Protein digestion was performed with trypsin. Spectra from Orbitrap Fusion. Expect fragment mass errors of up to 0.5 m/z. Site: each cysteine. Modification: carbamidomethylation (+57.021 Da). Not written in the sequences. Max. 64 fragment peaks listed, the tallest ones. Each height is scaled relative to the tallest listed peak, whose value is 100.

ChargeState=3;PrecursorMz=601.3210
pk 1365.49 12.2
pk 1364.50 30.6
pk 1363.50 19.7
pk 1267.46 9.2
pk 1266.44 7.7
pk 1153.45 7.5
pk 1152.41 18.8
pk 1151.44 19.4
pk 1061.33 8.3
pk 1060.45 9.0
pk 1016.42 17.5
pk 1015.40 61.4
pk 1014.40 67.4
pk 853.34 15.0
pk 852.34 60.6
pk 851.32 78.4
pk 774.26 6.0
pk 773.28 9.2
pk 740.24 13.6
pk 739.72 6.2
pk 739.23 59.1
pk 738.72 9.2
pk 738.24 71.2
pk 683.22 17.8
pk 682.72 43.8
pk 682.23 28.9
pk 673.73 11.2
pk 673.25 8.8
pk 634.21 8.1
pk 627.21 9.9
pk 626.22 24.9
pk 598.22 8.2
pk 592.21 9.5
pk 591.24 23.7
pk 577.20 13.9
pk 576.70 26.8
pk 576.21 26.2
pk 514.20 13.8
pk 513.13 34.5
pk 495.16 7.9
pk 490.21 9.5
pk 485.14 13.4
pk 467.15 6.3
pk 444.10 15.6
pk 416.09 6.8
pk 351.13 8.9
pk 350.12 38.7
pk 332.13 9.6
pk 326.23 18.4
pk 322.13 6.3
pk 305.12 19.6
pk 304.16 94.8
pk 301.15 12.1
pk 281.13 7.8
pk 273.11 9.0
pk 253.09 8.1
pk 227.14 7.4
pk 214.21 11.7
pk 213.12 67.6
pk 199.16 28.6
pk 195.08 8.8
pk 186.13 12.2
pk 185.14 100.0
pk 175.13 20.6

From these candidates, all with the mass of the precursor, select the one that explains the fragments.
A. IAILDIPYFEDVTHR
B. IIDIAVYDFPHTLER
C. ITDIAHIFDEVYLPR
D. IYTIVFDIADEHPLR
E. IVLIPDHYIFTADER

Answer: E

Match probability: 0.99
Identified fragments: {"y1": 175.13, "a2": 185.14, "b2-H2O": 195.08, "b2": 213.12, "y2": 304.16, "b3": 326.23, "b8-H2O++": 467.15, "y4": 490.21, "y9++": 576.70, "y5": 591.24, "y5 M+1": 592.21, "y10++": 634.21, "y11-H2O++": 673.25, "y11++": 682.72, "y6": 738.24, "y12++": 738.72, "y7": 851.32, "y8": 1014.40, "y9": 1151.44, "y10": 1266.44, "y11": 1363.50}